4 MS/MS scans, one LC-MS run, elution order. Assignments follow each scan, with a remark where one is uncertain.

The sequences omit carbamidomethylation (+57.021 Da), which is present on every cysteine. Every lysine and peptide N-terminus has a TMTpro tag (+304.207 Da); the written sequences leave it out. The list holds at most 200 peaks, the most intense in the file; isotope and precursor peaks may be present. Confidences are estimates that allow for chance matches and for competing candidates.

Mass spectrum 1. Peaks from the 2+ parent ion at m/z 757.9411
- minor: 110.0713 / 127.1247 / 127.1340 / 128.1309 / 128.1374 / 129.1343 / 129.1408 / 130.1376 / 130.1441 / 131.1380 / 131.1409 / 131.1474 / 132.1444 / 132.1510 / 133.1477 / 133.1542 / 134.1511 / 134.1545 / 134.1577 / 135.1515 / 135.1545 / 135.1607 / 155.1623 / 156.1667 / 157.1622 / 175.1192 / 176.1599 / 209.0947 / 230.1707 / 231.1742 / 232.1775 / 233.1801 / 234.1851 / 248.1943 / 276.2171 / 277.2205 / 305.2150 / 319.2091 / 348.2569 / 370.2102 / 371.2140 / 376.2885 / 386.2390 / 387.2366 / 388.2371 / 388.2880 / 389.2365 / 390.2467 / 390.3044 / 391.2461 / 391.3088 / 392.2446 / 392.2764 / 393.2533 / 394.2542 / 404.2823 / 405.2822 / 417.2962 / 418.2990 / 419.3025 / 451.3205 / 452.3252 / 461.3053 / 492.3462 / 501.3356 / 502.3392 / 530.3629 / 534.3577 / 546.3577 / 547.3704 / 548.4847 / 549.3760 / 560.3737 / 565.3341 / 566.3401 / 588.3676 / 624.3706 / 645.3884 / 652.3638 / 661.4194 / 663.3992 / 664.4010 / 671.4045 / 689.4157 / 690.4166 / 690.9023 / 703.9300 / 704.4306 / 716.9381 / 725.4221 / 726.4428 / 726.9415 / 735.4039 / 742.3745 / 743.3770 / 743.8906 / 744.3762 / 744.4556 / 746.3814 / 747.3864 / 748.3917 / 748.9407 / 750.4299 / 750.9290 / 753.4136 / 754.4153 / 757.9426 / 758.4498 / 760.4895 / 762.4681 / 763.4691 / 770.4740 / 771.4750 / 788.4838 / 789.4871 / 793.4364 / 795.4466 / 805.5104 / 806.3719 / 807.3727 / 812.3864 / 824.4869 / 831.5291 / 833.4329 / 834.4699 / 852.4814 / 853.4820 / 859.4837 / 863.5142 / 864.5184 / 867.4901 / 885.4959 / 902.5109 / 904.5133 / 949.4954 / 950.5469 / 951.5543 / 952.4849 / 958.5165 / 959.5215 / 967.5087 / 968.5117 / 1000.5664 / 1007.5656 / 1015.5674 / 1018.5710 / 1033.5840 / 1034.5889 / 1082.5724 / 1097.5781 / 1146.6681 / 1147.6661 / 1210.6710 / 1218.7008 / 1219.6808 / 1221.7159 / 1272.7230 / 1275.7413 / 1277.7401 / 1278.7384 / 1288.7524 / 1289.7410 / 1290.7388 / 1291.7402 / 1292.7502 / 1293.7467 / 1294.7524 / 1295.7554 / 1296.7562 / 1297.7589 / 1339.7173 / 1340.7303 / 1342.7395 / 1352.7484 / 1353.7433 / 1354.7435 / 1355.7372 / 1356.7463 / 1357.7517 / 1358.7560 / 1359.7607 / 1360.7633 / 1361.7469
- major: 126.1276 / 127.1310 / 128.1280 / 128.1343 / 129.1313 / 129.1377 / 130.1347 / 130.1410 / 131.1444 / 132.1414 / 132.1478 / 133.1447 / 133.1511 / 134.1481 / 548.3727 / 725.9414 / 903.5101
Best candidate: LM[Oxidation]STVDPK
Est. probability: 0.99
PTMs: oxidation on M2 | Calculated mass: 1513.8671 Da | Bond coverage: 7 of 7 | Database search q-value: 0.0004 | Source protein: Serine/arginine-rich splicing factor 11 (SRSF11, Q05519)
Ion assignments:
reporter: 126.1276
reporter: 127.1247
reporter: 127.1310
reporter: 127.1340
reporter: 128.1280
reporter: 128.1309
reporter: 128.1343
reporter: 128.1374
reporter: 129.1313
reporter: 129.1343
reporter: 129.1377
reporter: 129.1408
reporter: 130.1347
reporter: 130.1376
reporter: 130.1410
reporter: 130.1441
reporter: 131.1380
reporter: 131.1409
reporter: 131.1444
reporter: 131.1474
reporter: 132.1414
reporter: 132.1444
reporter: 132.1478
reporter: 132.1510
reporter: 133.1447
reporter: 133.1477
reporter: 133.1511
reporter: 133.1542
reporter: 134.1481
reporter: 134.1511
reporter: 134.1545
reporter: 134.1577
reporter: 135.1515
reporter: 135.1545
reporter: 135.1607
whole tag: 305.2150
a1: 390.3044
a1 13C: 391.3088
b1: 418.2990
b1 13C: 419.3025
y1: 451.3205
y1 13C: 452.3252
b2-CH4SO: 501.3356
b2-CH4SO 13C: 502.3392
y2-H2O: 530.3629
y2: 548.3727
y2 13C: 549.3760
b2: 565.3341
b2 13C: 566.3401
b3-CH4SO: 588.3676
a3: 624.3706
y3-H2O: 645.3884
b3: 652.3638
y3: 663.3992
y3 13C: 664.4010
b4-CH4SO: 689.4157
b4-CH4SO 13C: 690.4166
a4: 725.4221
precursor-CH4SO²⁺: 725.9414
precursor-CH4SO²⁺ 13C: 726.4428
precursor-CH4SO²⁺ 13C2: 726.9415
b4-H2O: 735.4039
y4-H2O: 744.4556
precursor-H2O²⁺: 748.9407
b4: 753.4136
b4 13C: 754.4153
precursor²⁺: 757.9426
precursor²⁺ 13C: 758.4498
y4: 762.4681
y4 13C: 763.4691
b5-CH4SO: 788.4838
b5-CH4SO 13C: 789.4871
a5: 824.4869
b5-H2O: 834.4699
b5: 852.4814
b5 13C: 853.4820
y5: 863.5142
y5 13C: 864.5184
b6-CH4SO: 903.5101
b6-CH4SO 13C: 904.5133
b6-H2O: 949.4954
y6: 950.5469
y6 13C: 951.5543
b6: 967.5087
b6 13C: 968.5117
b7-CH4SO: 1000.5664
y7-CH4SO: 1033.5840
y7-CH4SO 13C: 1034.5889
y7: 1097.5781

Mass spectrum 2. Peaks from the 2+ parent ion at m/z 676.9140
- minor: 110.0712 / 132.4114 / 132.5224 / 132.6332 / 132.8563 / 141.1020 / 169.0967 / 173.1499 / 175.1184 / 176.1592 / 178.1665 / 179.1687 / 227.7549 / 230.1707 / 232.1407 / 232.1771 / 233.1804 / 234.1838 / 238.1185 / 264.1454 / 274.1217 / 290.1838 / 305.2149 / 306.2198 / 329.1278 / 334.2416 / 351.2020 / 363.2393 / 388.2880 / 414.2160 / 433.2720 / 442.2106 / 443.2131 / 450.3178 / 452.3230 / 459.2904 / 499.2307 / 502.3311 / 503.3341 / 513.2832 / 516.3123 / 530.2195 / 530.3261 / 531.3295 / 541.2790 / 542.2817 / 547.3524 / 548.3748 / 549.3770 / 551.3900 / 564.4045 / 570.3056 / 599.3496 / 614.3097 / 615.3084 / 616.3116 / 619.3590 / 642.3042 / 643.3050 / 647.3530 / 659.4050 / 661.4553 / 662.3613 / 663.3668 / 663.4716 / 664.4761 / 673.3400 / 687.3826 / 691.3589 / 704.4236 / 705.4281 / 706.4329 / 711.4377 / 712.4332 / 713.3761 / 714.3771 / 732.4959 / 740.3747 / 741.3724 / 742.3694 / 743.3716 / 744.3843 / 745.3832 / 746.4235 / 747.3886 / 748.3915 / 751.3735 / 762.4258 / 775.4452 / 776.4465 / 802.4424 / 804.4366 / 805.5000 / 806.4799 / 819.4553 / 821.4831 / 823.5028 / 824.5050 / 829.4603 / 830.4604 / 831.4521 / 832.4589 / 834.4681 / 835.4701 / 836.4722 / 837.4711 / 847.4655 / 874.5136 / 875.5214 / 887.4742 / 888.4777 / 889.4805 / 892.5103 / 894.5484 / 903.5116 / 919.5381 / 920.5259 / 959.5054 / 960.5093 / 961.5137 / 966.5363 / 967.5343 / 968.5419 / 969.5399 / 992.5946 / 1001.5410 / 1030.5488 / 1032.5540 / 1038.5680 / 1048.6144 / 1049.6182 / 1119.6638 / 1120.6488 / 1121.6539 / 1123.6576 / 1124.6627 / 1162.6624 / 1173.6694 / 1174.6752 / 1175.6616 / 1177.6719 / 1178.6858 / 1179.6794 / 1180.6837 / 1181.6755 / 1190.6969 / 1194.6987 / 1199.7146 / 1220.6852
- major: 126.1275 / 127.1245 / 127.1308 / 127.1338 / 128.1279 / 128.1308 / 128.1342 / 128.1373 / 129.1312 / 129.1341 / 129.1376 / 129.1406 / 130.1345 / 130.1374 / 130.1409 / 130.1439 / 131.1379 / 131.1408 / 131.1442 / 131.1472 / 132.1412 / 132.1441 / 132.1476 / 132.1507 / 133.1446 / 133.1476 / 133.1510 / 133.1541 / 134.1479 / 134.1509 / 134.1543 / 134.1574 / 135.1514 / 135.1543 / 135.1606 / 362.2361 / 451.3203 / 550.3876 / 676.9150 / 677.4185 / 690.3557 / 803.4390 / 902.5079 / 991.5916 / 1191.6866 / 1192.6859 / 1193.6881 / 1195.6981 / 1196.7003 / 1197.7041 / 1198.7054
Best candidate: GPACLVK
Est. probability: 0.99
PTMs: only the fixed ones | Calculated mass: 1351.8143 Da | Bond coverage: 6 of 6 | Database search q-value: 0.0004 | Source protein: Mini-chromosome maintenance complex-binding protein (MCMBP, Q9BTE3)
Ion assignments:
reporter: 126.1275
reporter: 127.1245
reporter: 127.1308
reporter: 127.1338
reporter: 128.1279
reporter: 128.1308
reporter: 128.1342
reporter: 128.1373
reporter: 129.1312
reporter: 129.1341
reporter: 129.1376
reporter: 129.1406
reporter: 130.1345
reporter: 130.1374
reporter: 130.1409
reporter: 130.1439
reporter: 131.1379
reporter: 131.1408
reporter: 131.1442
reporter: 131.1472
reporter: 132.1412
reporter: 132.1441
reporter: 132.1476
reporter: 132.1507
reporter: 133.1446
reporter: 133.1476
reporter: 133.1510
reporter: 133.1541
reporter: 134.1479
reporter: 134.1509
reporter: 134.1543
reporter: 134.1574
reporter: 135.1514
reporter: 135.1543
reporter: 135.1606
whole tag: 305.2149
whole tag 13C: 306.2198
int. PAC: 329.1278
a1: 334.2416
b1: 362.2361
b1 13C: 363.2393
int. PACL: 442.2106
int. PACL 13C: 443.2131
y1: 451.3203
y1 13C: 452.3230
b2: 459.2904
a3: 502.3311
a3 13C: 503.3341
b3: 530.3261
b3 13C: 531.3295
int. PACLV: 541.2790
int. PACLV 13C: 542.2817
y2: 550.3876
y2 13C: 551.3900
a4: 662.3613
a4 13C: 663.3668
y3: 663.4716
y3 13C: 664.4761
precursor²⁺: 676.9150
precursor²⁺ 13C: 677.4185
b4: 690.3557
b4 13C: 691.3589
a5: 775.4452
a5 13C: 776.4465
b5: 803.4390
b5 13C: 804.4366
y4-NH3: 806.4799
y4: 823.5028
y4 13C: 824.5050
a6: 874.5136
a6 13C: 875.5214
b6: 902.5079
b6 13C: 903.5116
y6: 991.5916
y6 13C: 992.5946

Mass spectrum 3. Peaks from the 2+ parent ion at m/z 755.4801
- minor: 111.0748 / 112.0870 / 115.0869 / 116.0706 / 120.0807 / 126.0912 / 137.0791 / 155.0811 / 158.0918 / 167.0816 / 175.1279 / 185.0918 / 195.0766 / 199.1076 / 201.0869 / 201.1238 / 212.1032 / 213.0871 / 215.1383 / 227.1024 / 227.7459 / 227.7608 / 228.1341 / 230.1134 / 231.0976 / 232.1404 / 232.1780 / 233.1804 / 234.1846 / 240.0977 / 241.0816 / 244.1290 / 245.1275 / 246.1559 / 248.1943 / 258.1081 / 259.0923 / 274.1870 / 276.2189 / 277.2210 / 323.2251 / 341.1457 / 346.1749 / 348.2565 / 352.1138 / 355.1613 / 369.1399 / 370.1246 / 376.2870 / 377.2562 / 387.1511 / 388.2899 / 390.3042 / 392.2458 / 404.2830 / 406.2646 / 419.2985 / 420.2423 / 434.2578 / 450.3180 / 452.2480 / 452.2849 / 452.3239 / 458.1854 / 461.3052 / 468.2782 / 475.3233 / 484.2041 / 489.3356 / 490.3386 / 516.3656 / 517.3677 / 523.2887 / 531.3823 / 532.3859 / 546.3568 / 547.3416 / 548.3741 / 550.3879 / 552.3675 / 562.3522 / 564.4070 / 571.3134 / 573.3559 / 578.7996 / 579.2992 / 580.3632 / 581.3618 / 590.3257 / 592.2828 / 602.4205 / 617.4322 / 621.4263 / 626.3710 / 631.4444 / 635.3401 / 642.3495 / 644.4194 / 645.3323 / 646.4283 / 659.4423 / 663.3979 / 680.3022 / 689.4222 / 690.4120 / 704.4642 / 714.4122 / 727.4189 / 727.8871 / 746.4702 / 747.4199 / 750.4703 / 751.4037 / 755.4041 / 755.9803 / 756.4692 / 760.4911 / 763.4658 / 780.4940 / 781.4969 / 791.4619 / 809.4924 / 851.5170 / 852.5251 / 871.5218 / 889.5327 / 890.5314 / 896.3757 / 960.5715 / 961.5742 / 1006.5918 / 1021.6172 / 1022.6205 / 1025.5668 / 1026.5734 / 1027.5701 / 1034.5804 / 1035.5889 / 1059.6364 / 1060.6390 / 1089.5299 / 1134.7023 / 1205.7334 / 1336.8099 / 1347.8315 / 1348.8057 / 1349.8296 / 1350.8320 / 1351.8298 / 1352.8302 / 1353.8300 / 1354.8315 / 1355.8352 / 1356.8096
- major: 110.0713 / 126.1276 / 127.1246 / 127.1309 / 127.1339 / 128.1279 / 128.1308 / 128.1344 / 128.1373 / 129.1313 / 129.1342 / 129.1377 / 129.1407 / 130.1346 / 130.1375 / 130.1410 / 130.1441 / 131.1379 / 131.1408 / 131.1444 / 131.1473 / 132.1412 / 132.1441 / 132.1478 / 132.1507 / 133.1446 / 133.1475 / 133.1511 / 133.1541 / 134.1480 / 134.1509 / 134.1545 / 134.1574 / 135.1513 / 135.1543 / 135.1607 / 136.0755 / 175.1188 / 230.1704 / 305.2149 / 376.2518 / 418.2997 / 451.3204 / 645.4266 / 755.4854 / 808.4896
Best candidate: AILGATEVK
Est. probability: 0.80
Alternatives: AIGLATEVK, probability 0.10; AILGTAEVK, probability 0.05
Two adjacent residues could be the other way round.
Ion assignments for the first candidate:
reporter: 126.1276
reporter: 127.1246
reporter: 127.1309
reporter: 127.1339
reporter: 128.1279
reporter: 128.1308
reporter: 128.1344
reporter: 128.1373
reporter: 129.1313
reporter: 129.1342
reporter: 129.1377
reporter: 129.1407
reporter: 130.1346
reporter: 130.1375
reporter: 130.1410
reporter: 130.1441
reporter: 131.1379
reporter: 131.1408
reporter: 131.1444
reporter: 131.1473
reporter: 132.1412
reporter: 132.1441
reporter: 132.1478
reporter: 132.1507
reporter: 133.1446
reporter: 133.1475
reporter: 133.1511
reporter: 133.1541
reporter: 134.1480
reporter: 134.1509
reporter: 134.1545
reporter: 134.1574
reporter: 135.1513
reporter: 135.1543
reporter: 135.1607
whole tag: 305.2149
a1: 348.2565
b1: 376.2518
b1 13C: 377.2562
y1: 451.3204
y1 13C: 452.3239
b2: 489.3356
b2 13C: 490.3386
y2: 550.3879
b3: 602.4205
a4: 631.4444
b4: 659.4423
precursor-H2O²⁺: 746.4702
y5: 851.5170
y5 13C: 852.5251
b7: 960.5715
b7 13C: 961.5742
y7: 1021.6172
y7 13C: 1022.6205
b8: 1059.6364
b8 13C: 1060.6390
y8: 1134.7023

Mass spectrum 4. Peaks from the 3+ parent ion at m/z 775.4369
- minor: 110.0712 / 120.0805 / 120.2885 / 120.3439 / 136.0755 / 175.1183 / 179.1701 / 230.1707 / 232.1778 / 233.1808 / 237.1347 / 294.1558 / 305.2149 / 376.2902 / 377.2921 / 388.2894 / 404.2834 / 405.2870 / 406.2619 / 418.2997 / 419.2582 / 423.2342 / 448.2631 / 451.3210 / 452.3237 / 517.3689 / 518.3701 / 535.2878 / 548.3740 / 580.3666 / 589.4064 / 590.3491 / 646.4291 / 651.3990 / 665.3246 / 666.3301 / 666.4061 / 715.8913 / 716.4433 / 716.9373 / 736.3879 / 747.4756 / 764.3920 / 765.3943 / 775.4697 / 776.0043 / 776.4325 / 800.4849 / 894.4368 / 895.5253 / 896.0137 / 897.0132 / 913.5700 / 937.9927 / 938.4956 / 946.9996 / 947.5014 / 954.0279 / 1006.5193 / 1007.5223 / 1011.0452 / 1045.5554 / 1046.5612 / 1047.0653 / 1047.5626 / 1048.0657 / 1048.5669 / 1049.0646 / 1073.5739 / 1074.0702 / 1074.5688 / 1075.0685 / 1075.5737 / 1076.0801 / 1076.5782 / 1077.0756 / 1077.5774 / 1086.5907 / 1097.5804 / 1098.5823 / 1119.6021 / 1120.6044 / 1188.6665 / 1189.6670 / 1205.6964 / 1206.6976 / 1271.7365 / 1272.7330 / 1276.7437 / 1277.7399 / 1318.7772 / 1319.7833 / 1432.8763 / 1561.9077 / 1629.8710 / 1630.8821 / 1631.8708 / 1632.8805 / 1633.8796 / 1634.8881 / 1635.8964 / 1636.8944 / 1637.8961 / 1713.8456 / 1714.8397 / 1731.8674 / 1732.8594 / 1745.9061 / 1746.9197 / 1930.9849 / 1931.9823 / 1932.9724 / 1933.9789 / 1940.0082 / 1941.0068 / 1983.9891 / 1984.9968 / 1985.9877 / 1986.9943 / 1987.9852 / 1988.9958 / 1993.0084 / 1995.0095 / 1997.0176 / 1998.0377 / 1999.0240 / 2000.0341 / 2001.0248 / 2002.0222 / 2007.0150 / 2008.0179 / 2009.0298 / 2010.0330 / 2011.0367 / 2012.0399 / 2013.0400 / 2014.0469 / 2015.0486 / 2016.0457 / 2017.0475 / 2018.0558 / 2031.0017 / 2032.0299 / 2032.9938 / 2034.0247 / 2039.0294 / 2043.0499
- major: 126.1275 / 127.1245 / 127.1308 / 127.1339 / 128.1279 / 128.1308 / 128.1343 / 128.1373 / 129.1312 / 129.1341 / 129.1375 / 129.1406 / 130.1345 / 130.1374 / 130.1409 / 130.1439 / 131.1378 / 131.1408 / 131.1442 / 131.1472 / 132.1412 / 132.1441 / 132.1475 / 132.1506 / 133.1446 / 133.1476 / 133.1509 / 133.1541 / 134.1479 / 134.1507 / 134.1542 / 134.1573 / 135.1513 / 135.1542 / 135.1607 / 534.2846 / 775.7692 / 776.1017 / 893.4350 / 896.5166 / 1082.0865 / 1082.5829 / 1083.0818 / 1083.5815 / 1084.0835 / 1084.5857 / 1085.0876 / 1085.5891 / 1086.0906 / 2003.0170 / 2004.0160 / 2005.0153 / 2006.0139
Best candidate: NDMVELLGPRPFAEK
Est. probability: 0.99
PTMs: only the fixed ones | Calculated mass: 2323.2855 Da | Bond coverage: 11 of 14 | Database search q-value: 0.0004 | Source protein: Mitochondrial inner membrane m-AAA protease component AFG3L2 (AFG3L2, Q9Y4W6)
Ion assignments:
immonium F: 120.0805
reporter: 126.1275
reporter: 127.1245
reporter: 127.1308
reporter: 127.1339
reporter: 128.1279
reporter: 128.1308
reporter: 128.1343
reporter: 128.1373
reporter: 129.1312
reporter: 129.1341
reporter: 129.1375
reporter: 129.1406
reporter: 130.1345
reporter: 130.1374
reporter: 130.1409
reporter: 130.1439
reporter: 131.1378
reporter: 131.1408
reporter: 131.1442
reporter: 131.1472
reporter: 132.1412
reporter: 132.1441
reporter: 132.1475
reporter: 132.1506
reporter: 133.1446
reporter: 133.1476
reporter: 133.1509
reporter: 133.1541
reporter: 134.1479
reporter: 134.1507
reporter: 134.1542
reporter: 134.1573
reporter: 135.1513
reporter: 135.1542
reporter: 135.1607
whole tag: 305.2149
b1: 419.2582
y5²⁺: 448.2631
y1: 451.3210
y1 13C: 452.3237
b2: 534.2846
b2 13C: 535.2878
y2: 580.3666
y3: 651.3990
b3: 665.3246
b3 13C: 666.3301
y10²⁺: 716.4433
b4: 764.3920
b4 13C: 765.3943
b5: 893.4350
b5 13C: 894.4368
y5: 895.5253
y13²⁺: 896.0137
b6: 1006.5193
b6 13C: 1007.5223
b7: 1119.6021
b7 13C: 1120.6044
y8-NH3: 1188.6665
y8-NH3 13C: 1189.6670
y8: 1205.6964
y8 13C: 1206.6976
y9: 1318.7772
y9 13C: 1319.7833

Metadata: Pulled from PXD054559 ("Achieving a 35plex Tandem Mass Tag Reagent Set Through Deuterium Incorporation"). The sample was obtained from Homo sapiens. Conditions of this sample: material: cells. Protease for the digest: trypsin. Fragmentation method: HCD.